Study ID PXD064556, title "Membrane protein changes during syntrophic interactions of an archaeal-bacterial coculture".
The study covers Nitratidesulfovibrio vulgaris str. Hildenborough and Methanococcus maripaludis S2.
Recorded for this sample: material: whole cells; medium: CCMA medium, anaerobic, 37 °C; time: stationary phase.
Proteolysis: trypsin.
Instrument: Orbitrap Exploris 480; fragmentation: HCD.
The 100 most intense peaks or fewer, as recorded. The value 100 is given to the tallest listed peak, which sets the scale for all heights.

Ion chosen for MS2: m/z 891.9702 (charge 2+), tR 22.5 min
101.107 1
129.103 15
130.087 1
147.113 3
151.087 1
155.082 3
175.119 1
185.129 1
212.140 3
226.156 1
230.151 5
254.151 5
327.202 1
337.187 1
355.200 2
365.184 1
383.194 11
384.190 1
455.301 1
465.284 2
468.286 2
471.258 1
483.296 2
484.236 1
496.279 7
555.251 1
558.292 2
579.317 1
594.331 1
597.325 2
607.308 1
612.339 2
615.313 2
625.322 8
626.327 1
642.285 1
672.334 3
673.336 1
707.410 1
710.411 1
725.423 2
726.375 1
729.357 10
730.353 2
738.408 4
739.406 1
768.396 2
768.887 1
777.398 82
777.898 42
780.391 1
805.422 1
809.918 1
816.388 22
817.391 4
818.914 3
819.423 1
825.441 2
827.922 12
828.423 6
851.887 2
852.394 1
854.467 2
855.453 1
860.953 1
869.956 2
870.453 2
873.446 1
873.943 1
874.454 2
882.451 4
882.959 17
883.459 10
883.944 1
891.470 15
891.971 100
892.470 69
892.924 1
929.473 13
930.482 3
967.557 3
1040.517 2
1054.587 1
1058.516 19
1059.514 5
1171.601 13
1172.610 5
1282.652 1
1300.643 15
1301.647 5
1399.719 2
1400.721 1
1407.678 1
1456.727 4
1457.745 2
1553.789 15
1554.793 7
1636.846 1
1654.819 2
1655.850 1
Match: KTPGVEIEISGGGSGN(-17.03)GIK
Conf.: medium
Peak assignments:
101.107 → a1
129.103 → y1-H2O
130.087 → y1-NH3
147.113 → y1
155.082 → internal-PG
212.140 → b2-H2O
230.151 → b2
254.151 → internal-PGV
327.202 → b3
355.200 → internal-TPGV
365.184 → y9 2+
383.194 → internal-PGVE
455.301 → a5
465.284 → b5-H2O
471.258 → y5
483.296 → b5
496.279 → internal-PGVEI
558.292 → y6
594.331 → b6-H2O
612.339 → b6
615.313 → y7
625.322 → internal-PGVEIE
626.327 → internal-PGVEIE iso1
672.334 → y8
673.336 → y8 iso1
707.410 → b7-H2O
725.423 → b7
729.357 → y9
768.396 → y17-H2O 2+
768.887 → y17-NH3 2+
777.398 → y17 2+
777.898 → y17 2+ iso1
809.918 → b18-H2O 2+
816.388 → y10
817.391 → y10 iso1
818.914 → b18 2+
819.423 → b18 2+ iso1
827.922 → y18 2+
828.423 → y18 2+ iso1
854.467 → b8
882.959 → parent-H2O 2+
883.459 → parent-H2O 2+ iso1
891.971 → parent 2+
892.470 → parent 2+ iso1
929.473 → y11
930.482 → y11 iso1
967.557 → b9
1054.587 → b10
1058.516 → y12
1059.514 → y12 iso1
1171.601 → y13
1172.610 → y13 iso1
1300.643 → y14
1301.647 → y14 iso1
1399.719 → y15
1400.721 → y15 iso1
1456.727 → y16
1553.789 → y17
1554.793 → y17 iso1